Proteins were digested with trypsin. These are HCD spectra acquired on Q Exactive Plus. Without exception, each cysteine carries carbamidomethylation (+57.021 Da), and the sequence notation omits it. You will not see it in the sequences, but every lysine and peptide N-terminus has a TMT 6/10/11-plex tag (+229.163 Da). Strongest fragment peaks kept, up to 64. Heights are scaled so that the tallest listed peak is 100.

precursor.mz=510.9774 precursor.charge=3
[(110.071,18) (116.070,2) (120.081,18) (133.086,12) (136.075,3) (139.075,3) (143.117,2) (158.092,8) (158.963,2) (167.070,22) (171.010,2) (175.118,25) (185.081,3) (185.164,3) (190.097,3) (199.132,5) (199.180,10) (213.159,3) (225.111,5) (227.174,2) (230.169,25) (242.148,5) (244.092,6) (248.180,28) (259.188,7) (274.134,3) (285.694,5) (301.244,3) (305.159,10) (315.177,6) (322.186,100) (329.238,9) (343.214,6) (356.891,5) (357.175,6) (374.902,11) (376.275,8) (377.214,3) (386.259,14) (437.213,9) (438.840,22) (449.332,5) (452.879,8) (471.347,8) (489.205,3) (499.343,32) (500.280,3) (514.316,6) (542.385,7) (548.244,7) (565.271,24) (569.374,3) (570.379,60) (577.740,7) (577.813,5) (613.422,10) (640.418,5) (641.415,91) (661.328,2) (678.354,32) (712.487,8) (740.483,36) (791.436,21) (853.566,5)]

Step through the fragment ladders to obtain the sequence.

Since the precursor at m/z 510.9774 has charge 3+, its neutral mass is 1529.910 Da.

In the y series, reading runs from the C-terminus and begins at water plus a proton (19.018):
y1 175.118: +156.100 = R
y2 322.186: +147.068 = F
y3 437.213: +115.027 = D
y4 565.271: +128.058 = Q
y5 678.354: +113.083 = L/I
y6 791.436: +113.082 = L/I
Last y ion to whole peptide (MH+): 739.48 = an open gap

For the b series, read from the N-terminus and start from a proton (1.007):
b1 329.238: +328.231 = V with the terminal +229.16
b2 386.259: +57.021 = G
b3 499.343: +113.084 = L/I
b4 570.379: +71.036 = A
b5 641.415: +71.036 = A
b6 740.483: +99.068 = V
b7 853.566: +113.083 = L/I

The matched sequence, VGLAAVIIQDFR, has a theoretical mass of 1529.913 Da. The ladders do not distinguish L from I.

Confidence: confident, 99%
Fragment assignments: immonium F at 120.081, y1-NH3 at 158.092, y1 at 175.118, int. VI-CO at 185.164, int. II-CO at 199.180, int. VI at 213.159, int. II at 227.174, cleaved tag at 230.169, int. IQ at 242.148, int. QD at 244.092, y4-H2O²⁺ at 274.134, a1 at 301.244, y2-NH3 at 305.159, y2 at 322.186, b1 at 329.238, int. IQD at 357.175, b2 at 386.259, y3 at 437.213, a3 at 471.347, b3 at 499.343, a4 at 542.385, y4-NH3 at 548.244, y4 at 565.271, b4 at 570.379, a5 at 613.422, b5 at 641.415, y5-NH3 at 661.328, y5 at 678.354, a6 at 712.487, b6 at 740.483, y6 at 791.436, b7 at 853.566